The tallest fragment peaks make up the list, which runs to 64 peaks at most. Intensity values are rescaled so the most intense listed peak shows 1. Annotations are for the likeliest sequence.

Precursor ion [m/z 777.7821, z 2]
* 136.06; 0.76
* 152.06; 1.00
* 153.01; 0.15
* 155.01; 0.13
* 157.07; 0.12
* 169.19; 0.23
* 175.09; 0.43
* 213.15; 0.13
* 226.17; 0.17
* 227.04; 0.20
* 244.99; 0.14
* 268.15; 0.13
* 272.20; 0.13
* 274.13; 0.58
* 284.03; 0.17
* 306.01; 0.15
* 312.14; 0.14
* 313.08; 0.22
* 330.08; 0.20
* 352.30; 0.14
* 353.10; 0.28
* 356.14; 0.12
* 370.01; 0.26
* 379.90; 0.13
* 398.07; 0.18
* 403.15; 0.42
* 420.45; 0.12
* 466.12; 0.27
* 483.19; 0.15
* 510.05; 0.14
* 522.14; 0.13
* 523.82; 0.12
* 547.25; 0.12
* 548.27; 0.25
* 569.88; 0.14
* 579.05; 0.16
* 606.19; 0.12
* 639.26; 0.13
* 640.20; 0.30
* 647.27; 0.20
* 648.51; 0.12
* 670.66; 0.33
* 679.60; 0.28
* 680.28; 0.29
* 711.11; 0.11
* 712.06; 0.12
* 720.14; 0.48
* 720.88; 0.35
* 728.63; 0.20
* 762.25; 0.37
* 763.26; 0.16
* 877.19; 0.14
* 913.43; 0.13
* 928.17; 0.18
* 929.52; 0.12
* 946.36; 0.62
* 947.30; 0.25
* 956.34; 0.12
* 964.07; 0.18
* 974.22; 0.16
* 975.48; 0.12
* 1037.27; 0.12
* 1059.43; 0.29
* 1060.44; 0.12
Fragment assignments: {"175.09": "y1 +R", "274.13": "y2 +V", "403.15": "y3 +E", "647.27": "y5 +ED", "762.25": "y6 +D", "877.19": "y7 +D", "284.03": "b3 +(-17.03)-QGD", "398.07": "b4 +N", "1037.27": "b9", "157.07": "y1-18", "946.36": "y8-98", "1059.43": "y9-98", "152.06": "b2-17", "370.01": "a4", "483.19": "a5", "763.26": "y6+i", "947.30": "y8-98+i", "1060.44": "y9-98+i"}
Interpretation: (-17.03)-QGDNIS(+79.97)DDEDEVR, probability 99%
Mods: ammonia loss on the N-terminus and phosphorylation on S6; Elemental formula: C57H88N17O32P; Calculated mass: 1553.5519 Da; Explained intensity: 39%; From protein: Syntaxin-4 (Stx4, P70452); Location: 10-22; Taxon: Mus musculus; Neutral mass: 1553.550 Da; Residues whose order the peaks leave open: Q1-D3, I5-S6

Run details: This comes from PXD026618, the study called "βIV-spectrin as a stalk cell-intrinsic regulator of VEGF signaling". Species: Mus musculus. Conditions of this sample: material: endothelial cells; extract: phosphopeptide enrichment, TiO2. Analysis was carried out on Orbitrap Fusion Lumos. MS2 resolution: low (0.5 m/z tolerance).